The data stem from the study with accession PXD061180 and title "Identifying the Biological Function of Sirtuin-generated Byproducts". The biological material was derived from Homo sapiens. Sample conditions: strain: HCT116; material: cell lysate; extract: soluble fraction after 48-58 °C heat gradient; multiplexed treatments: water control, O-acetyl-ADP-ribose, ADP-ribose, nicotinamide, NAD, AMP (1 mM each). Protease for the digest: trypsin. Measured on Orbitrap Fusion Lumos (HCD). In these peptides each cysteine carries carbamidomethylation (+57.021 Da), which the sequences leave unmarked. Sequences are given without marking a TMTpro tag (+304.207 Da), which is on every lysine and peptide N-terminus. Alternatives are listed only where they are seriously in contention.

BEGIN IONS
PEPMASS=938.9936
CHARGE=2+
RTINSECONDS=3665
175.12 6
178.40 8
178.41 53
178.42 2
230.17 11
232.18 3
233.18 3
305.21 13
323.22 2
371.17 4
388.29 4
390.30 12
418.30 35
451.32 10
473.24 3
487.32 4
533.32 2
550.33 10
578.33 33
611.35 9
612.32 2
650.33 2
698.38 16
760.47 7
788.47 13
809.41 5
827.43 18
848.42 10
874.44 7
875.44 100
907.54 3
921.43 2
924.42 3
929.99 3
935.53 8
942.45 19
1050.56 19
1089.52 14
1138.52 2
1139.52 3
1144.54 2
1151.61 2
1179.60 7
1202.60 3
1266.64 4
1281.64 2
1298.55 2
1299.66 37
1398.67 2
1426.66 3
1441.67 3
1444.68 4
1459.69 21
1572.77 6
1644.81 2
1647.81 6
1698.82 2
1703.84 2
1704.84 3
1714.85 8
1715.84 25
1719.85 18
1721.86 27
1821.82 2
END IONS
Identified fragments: y(1) +K at 451.32 | y(2) +C at 611.35 | y(3) +S at 698.38 | y(4) +E at 827.43 | y(5) +D at 942.45 | y(6) +F at 1089.52 | y(7) +L at 1202.60 | y(8) +P at 1299.66 | y(8)^2+ at 650.33 | y(9) +C at 1459.69 | b(1) +L at 418.30 | b(2) +C at 578.33 | b(4) +PL at 788.47 | b(5) +F at 935.53 | b(6) +D at 1050.56 | b(7) +E at 1179.60 | b(8) +S at 1266.64 | b(9) +C at 1426.66 | y(4)-18 at 809.41 | y(8)-18 at 1281.64 | y(9)-18 at 1441.67 | a(1) at 390.30 | a(2) at 550.33 | a(4) at 760.47 | a(5) at 907.54 | a(7) at 1151.61 | a(9) at 1398.67 | precursor-18^2+ at 929.99 | CPL internal at 371.17 | PLFD internal at 473.24 | tag ion at 305.21
Match: LCPLFDESCK (0.99)
Modifications: only the fixed ones
Mass error: +0.4 ppm
Intensity explained: 50%
Backbone bonds with an ion: 9 of 9
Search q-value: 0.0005
Protein match: Insulin-degrading enzyme (IDE, P14735)
Position in protein: 170-179
Taxon: Homo sapiens
Observed mass: 1875.973 Da
Peptide ends: one end was not made by the enzyme